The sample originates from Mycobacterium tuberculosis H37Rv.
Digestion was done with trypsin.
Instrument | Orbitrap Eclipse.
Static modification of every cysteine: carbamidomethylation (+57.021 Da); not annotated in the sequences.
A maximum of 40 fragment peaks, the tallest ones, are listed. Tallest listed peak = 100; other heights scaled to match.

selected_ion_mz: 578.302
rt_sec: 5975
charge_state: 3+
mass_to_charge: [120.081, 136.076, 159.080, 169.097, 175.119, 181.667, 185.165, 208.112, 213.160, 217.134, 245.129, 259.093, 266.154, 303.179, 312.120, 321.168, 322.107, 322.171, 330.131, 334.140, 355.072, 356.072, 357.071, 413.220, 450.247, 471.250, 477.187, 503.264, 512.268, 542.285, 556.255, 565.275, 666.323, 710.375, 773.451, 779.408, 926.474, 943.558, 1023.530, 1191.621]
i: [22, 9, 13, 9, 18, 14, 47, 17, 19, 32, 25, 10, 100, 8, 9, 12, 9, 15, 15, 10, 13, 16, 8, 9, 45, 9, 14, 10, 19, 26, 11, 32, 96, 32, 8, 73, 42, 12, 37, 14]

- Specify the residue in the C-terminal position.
  Arginine, symbol R.

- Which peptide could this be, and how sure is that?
  LVEEAPAPFLTDFQR
Match confidence: confident, 99%
Competing matches: none in contention

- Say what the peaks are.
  {"120.081": "imm. F", "169.097": "internal AP", "175.119": "y1", "185.165": "a2", "213.160": "b2", "217.134": "internal PF-CO", "245.129": "internal PF", "259.093": "internal EE", "303.179": "y2", "312.120": "internal EEA-H2O", "330.131": "internal EEA", "413.220": "internal PAPF", "450.247": "y3", "471.250": "b4", "503.264": "y8-H2O(2+)", "512.268": "y8(2+)", "542.285": "b5", "565.275": "y4", "666.323": "y5", "710.375": "b7", "779.408": "y6", "926.474": "y7", "1023.530": "y8", "1191.621": "y10"}